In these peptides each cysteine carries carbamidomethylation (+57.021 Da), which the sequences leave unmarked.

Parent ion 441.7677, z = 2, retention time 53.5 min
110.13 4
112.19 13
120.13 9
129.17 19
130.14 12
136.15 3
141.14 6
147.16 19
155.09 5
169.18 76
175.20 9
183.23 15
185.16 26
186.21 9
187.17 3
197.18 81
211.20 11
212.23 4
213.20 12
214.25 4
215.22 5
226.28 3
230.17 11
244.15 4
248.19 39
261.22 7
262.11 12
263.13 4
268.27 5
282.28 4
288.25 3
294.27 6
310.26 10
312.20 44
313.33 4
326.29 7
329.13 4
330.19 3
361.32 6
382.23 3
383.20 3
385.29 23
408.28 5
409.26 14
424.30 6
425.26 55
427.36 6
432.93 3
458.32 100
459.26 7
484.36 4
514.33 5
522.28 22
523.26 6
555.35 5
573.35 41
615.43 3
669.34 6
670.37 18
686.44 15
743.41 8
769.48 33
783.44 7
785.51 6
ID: [+26.0157]-LGIDPLTK, 80% / something unlisted, 20%
Fragment assignments: y1+ at 147.16; y2+ at 248.19; y3+ at 361.32; y4+ at 458.32; y5+ at 573.35; y6+ at 686.44; y7+ at 743.41; b2+ at 197.18; b3+ at 310.26; b4+ at 425.26; b5+ at 522.28; y1-H2O+ at 129.17; y5-H2O+ at 555.35; a1+ at 112.19; a2+ at 169.18; a3+ at 282.28; y4+ isotope at 459.26; b5+ isotope at 523.26

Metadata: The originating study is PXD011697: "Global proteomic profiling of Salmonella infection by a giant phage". Experimental condition: organism: Salmonella enterica serovar Typhimurium; material: cells; medium: M9CA medium with glucose. The peptides result from digestion with trypsin. Spectra from Orbitrap Fusion Lumos. Fragments were measured at unit resolution, so match them within 0.5 m/z.